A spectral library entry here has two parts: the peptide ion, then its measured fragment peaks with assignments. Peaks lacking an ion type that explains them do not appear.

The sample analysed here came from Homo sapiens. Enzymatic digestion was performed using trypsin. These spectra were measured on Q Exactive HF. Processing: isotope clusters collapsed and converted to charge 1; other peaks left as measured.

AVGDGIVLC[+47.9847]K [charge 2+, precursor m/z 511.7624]
129.102 9 y1-H2O
130.086 6 y1-NH3
143.118 100 a2
147.113 24 y1
171.113 32 b2
228.134 4 b3
270.180 5 internal-GIV
272.124 2 internal-VGD
280.096 2 y2-H2O
286.140 2 internal-DGI
298.107 58 y2
315.166 2 a4
325.150 2 b4-H2O
343.161 8 b4
383.265 1 internal-GIVL
400.183 1 b5
411.191 62 y3
495.256 1 b6-H2O
623.341 2 y5
680.365 8 y6
795.391 2 y7
834.402 2 y8-H2O
852.413 11 y8
Chance of being right: 0.90